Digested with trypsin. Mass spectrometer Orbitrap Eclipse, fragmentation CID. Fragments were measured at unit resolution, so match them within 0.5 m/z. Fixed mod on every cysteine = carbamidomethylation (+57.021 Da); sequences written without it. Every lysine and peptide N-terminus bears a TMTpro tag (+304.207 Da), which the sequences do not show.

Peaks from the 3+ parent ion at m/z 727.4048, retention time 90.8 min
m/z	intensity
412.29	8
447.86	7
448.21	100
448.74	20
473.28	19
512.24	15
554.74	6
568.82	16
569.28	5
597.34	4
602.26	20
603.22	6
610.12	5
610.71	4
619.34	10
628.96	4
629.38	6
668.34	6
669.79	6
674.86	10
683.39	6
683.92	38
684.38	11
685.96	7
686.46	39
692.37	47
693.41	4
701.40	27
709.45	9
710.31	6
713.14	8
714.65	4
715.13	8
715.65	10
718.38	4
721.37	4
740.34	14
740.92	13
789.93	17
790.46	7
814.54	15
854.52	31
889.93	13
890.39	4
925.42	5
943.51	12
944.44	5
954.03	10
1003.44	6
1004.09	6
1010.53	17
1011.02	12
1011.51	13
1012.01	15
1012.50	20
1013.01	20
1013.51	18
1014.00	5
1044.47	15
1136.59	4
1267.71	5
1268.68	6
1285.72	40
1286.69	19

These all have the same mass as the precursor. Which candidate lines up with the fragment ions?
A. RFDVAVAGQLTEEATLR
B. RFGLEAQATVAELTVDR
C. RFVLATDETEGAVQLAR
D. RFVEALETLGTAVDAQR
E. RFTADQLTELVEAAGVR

The peptide is RFTADQLTELVEAAGVR (E).

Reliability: 0.99
Interpreted peaks: {"448.21": "b5++", "473.28": "y5", "512.24": "b6++", "568.82": "b7++", "602.26": "y6", "603.22": "y6 isotope", "619.34": "b8++", "674.86": "b9-H2O++", "683.39": "y7-H2O", "683.92": "b9++", "701.40": "y7", "709.45": "b3", "740.34": "b10++", "789.93": "b11++", "814.54": "y8", "854.52": "b12++", "889.93": "b13++", "943.51": "y9", "944.44": "y9 isotope", "954.03": "b15++", "1044.47": "y10", "1136.59": "b7", "1267.71": "y12-H2O", "1268.68": "y12-NH3", "1285.72": "y12", "1286.69": "y12 isotope"}